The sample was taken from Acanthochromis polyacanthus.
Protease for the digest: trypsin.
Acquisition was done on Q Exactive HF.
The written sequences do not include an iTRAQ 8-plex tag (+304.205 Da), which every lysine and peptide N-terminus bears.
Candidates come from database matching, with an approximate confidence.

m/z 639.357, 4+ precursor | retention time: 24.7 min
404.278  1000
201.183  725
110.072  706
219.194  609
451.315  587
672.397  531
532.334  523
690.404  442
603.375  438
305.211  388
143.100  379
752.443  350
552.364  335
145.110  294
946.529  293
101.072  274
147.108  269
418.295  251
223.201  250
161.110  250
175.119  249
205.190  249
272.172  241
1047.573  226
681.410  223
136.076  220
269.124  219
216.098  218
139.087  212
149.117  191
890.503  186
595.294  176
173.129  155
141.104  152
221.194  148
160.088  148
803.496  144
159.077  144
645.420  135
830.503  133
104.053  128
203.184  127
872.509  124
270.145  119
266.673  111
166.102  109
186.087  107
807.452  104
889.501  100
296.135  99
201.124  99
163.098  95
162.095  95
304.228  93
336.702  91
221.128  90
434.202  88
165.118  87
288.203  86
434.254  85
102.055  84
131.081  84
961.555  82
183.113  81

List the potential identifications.
VQASLSANTFAITGHAETK
ID confidence: confident, 99%

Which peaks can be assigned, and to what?
101.072 [Imm-Q], 102.055 [Imm-E], 110.072 [Imm-H], 131.081 [int AS-CO], 159.077 [int AS], 173.129 [int SL-CO], 183.113 [int SL-H2O], 186.087 [int AN], 201.124 [int SL], 216.098 [int NT], 296.135 [int TGH], 305.211 [intact tag], 404.278 [b1], 434.202 [int ANTF], 451.315 [y1], 532.334 [b2], 552.364 [y2], 603.375 [b3], 672.397 [b4-H2O], 681.410 [y3], 690.404 [b4], 752.443 [y4], 803.496 [b5], 872.509 [b6-H2O], 889.501 [y5], 946.529 [y6], 961.555 [b7], 1047.573 [y7]

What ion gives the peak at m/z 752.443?
m/z 752.443 corresponds to y4, i.e. the last 4 residues (AETK), charge 1+.